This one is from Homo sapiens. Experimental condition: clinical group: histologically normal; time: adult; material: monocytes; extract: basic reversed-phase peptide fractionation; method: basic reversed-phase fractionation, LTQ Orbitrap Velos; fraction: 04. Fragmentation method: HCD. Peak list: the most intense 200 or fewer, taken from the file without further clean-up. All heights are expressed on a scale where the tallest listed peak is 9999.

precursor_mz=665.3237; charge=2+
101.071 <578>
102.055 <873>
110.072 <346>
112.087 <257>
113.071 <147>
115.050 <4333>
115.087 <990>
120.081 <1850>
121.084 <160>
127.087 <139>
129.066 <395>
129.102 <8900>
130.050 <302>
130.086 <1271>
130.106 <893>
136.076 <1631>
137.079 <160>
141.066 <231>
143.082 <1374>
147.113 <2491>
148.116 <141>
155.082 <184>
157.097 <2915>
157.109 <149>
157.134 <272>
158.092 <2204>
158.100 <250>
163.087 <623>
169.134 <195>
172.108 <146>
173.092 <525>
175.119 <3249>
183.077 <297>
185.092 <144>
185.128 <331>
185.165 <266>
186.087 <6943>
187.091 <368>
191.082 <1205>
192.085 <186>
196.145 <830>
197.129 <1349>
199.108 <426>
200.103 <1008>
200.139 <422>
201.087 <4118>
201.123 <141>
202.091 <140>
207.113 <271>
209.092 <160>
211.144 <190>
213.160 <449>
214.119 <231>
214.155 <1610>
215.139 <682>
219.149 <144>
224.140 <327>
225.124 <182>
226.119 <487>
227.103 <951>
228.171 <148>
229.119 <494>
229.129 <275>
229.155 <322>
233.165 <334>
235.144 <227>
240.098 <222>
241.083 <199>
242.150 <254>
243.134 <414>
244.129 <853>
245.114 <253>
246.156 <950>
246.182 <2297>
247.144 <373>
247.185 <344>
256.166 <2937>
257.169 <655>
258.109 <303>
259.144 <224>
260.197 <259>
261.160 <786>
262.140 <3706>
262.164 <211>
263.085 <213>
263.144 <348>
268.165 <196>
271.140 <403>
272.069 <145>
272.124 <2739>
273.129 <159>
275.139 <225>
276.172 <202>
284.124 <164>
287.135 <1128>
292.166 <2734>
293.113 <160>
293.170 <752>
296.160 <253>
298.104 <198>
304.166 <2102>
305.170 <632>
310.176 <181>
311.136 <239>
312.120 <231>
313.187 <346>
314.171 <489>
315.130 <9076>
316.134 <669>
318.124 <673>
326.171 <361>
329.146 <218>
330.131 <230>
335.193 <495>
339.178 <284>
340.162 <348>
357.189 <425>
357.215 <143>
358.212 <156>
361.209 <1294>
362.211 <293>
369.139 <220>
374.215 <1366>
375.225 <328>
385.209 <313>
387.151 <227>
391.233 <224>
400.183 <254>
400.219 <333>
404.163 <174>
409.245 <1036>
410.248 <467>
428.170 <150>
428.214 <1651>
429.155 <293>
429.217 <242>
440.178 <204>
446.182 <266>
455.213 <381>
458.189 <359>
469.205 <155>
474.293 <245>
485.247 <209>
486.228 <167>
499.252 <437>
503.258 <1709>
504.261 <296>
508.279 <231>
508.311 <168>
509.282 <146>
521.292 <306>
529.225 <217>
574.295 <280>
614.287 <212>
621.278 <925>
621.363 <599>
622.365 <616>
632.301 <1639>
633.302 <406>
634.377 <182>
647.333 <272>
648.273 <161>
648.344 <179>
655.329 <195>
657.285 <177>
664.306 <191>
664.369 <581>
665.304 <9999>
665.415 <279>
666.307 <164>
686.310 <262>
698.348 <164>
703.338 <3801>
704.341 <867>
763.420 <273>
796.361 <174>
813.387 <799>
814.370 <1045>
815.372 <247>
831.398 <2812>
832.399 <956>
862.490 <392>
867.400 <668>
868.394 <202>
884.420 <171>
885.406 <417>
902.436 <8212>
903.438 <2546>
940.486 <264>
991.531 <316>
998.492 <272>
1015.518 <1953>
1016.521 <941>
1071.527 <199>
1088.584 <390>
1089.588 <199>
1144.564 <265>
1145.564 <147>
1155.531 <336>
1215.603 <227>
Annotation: 175.119: y1, 246.156: y2, 374.215: y3, 503.258: y4, 632.301: y5, 703.338: y6, 831.398: y7, 902.436: y8, 1015.518: y9, 1144.564: y10, 1215.603: y11, 115.050: b1, 186.087: b2, 315.130: b3, 428.214: b4, 499.252: b5, 698.348: b7, 1155.531: b11, 157.109: y1-H2O, 229.129: y2-NH3, 357.189: y3-NH3, 485.247: y4-H2O, 486.228: y4-NH3, 614.287: y5-H2O, 686.310: y6-NH3, 813.387: y7-H2O, 814.370: y7-NH3, 884.420: y8-H2O, 885.406: y8-NH3, 998.492: y9-NH3, 158.092: a2, 287.135: a3, 400.219: a4, 157.134: internal-IA-CO, 172.108: internal-AQ-CO, 173.092: internal-AE-CO, 183.077: internal-AE-H2O, 185.128: internal-IA, 200.103: internal-AQ, 201.087: internal-AE, 215.139: internal-EI-CO, 225.124: internal-EI-H2O, 240.098: internal-EQ-H2O, 243.134: internal-EI, 258.109: internal-EQ, 271.140: internal-AQA, 296.160: internal-AEI-H2O, 311.136: internal-QAE-H2O, 312.120: internal-AEE-H2O, 313.187: internal-IAQ, 314.171: internal-AEI, 329.146: internal-QAE, 330.131: internal-AEE, 369.139: internal-EEQ-H2O, 385.209: internal-AEIA, 387.151: internal-EEQ, 400.183: internal-AQAE, 458.189: internal-QAEE, 101.071: imm(Q), 102.055: imm(E), 112.087: imm(R-NH3), 187.091: b2 isotope, 202.091: internal-AE isotope, 316.134: b3 isotope, 429.217: b4 isotope, 504.261: y4 isotope, 633.302: y5 isotope, 704.341: y6 isotope, 815.372: y7-NH3 isotope, 832.399: y7 isotope, 903.438: y8 isotope, 1016.521: y9 isotope, 1145.564: y10 isotope
Ranking:
1. [+43.0058]-AAEIAQAEEQAR, 0.99
PTMs: carbamylation on the N-terminus; Molecular formula: C53H88N18O22; Precursor mass error: +0.6 ppm; Protein match: SWI/SNF-related matrix-associated actin-dependent regulator of chromatin subfamily E member 1 (SMARCE1, Q969G3); Organism: Homo sapiens; Residues the ladder does not order: none